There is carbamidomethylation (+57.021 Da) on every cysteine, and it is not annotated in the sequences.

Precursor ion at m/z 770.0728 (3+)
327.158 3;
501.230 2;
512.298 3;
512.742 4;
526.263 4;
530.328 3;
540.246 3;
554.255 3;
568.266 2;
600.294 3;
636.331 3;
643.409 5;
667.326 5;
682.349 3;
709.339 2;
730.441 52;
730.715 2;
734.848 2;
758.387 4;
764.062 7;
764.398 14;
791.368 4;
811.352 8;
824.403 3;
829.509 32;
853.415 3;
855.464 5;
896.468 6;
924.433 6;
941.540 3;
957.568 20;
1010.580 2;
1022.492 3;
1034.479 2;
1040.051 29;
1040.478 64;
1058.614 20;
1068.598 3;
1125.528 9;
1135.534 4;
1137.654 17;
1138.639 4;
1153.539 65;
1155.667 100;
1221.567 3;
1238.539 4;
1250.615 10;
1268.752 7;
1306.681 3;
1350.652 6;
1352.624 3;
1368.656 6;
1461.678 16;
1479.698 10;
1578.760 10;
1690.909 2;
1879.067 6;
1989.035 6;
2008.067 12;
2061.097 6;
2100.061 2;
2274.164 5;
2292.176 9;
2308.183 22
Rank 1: TQAEAVHTSDIPTQVSLQAAIK
Chance of being right: 99%
PTMs: none
Calculated mass: 2307.2070 Da
Error: -4.5 ppm
Matched intensity: 65%
Bonds covered: 12 of 21
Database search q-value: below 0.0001
From protein: Superoxide dismutase (PDIGIT_LOCUS9213, A0A9W4UK25)
Residues: 80-101
Taxon: Periconia digitata
Observed mass: 2307.197 Da
Annotated peaks:
y11: 1155.667
b11: 1153.539
y7: 730.441
y8: 829.509
y20^2: 1040.051
y9: 957.568
y10: 1058.614
y11-H2O: 1137.654
b14-H2O: 1461.678
parent-NH3^3: 764.398
y19: 2008.067
b14: 1479.698
b15: 1578.760
y12: 1268.752
parent-H2O^3: 764.062
y20-H2O: 2061.097
y6: 643.409
b13-H2O^2: 667.326
b11-H2O: 1135.534
y11-NH3: 1138.639
b16-H2O^2: 824.403
y5: 530.328
b6: 600.294
b11-H2O^2: 568.266
b5: 501.230
y16-H2O: 1690.909

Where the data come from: Source organism: Periconia digitata. Sample conditions: strain: Y3 (CNCM I-4278); material: mycelium. Digestion of the proteins employed trypsin. Instrument for these spectra: timsTOF Pro.